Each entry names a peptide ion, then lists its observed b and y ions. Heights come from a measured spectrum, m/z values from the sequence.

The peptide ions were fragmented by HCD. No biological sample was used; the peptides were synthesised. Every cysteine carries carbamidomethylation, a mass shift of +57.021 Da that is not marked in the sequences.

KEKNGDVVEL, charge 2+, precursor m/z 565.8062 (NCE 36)
132.102 629 y1
258.145 90 b2
261.145 127 y2
336.669 254 b6(2+)
360.213 30 y3
386.203 298 b7(2+)
435.738 80 b8(2+)
437.237 25 y8(2+)
557.304 82 b5
672.331 445 b6
771.400 999 b7
870.468 676 b8
873.468 44 y8
999.511 209 b9

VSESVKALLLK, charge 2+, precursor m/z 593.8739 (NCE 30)
147.113 351 y1
187.108 157 b2
260.197 179 y2
316.150 34 b3
373.281 57 y3
403.182 68 b4
436.302 126 y8(2+)
486.365 42 y4
500.824 304 y9(2+)
502.251 43 b5
544.340 999 y10(2+)
557.402 131 y5
685.497 256 y6
701.383 53 b7
784.565 138 y7
814.467 131 b8
871.598 307 y8
1000.640 197 y9
1040.635 113 b10
1087.672 170 y10

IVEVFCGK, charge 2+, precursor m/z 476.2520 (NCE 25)
147.113 20 y1
204.134 21 y2
213.160 316 b2
256.120 6 y4(2+)
342.202 66 b3
364.165 70 y3
370.176 3 y6(2+)
419.710 30 y7(2+)
441.271 8 b4
511.233 152 y4
610.302 175 y5
739.344 999 y6
838.413 192 y7

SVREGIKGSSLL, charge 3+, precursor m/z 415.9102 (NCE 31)
132.102 999 y1
172.108 7 b3(2+)
187.108 76 b2
245.186 29 y2
343.209 109 b3
385.730 38 b7(2+)
414.240 97 b8(2+)
457.756 78 b9(2+)
472.251 62 b4
501.272 123 b10(2+)
529.273 130 b5
557.814 27 b11(2+)
604.366 31 y6
642.357 777 b6
770.452 306 b7
827.473 67 b8
914.505 46 b9
1001.537 20 b10

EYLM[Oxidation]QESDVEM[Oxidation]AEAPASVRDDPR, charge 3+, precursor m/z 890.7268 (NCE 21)
175.119 14 y1
272.172 999 y2
293.113 76 b2
406.197 55 b3
422.717 23 y7(2+)
506.762 149 y9(2+)
542.281 90 y10(2+)
553.233 68 b4
606.802 30 y11(2+)
642.321 40 y12(2+)
681.291 48 b5
715.838 37 y13(2+)
780.360 115 y14(2+)
810.334 55 b6
829.894 46 y15(2+)
887.407 84 y16(2+)
897.366 14 b7
930.923 333 y17(2+)
995.445 233 y18(2+)
1059.474 278 y19(2+)
1111.461 19 b9
1132.992 150 y20(2+)
1189.534 44 y21(2+)
1200.004 187 b21(2+)
1587.619 17 b13
1658.656 19 b14

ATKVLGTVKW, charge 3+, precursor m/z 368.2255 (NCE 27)
173.092 201 b2
205.097 312 y1
216.634 46 y3(2+)
257.173 19 b5(2+)
267.158 115 y4(2+)
285.684 11 b6(2+)
301.187 163 b3
333.192 999 y2
336.208 14 b7(2+)
400.255 720 b4
432.261 445 y3
449.790 42 b9(2+)
465.792 297 y8(2+)
513.340 71 b5
516.316 391 y9(2+)
533.308 191 y4
570.361 105 b6
590.330 753 y5
671.409 32 b7
703.414 444 y6
802.482 404 y7

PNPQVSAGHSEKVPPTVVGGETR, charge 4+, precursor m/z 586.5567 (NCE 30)
175.119 69 y1
212.103 920 b2
276.167 132 y2
309.664 117 y6(2+)
405.209 123 y3
462.231 236 y4
476.913 80 b14(3+)
506.775 999 y10(2+)
519.252 950 y5
575.969 185 b17(3+)
618.321 647 y6
620.356 83 y12(2+)
636.338 115 y19(3+)
666.339 113 b13(2+)
711.375 437 y21(3+)
717.389 244 y7
749.389 219 y22(3+)
904.469 108 y18(2+)
915.489 206 y9
954.003 106 y19(2+)
1012.542 282 y10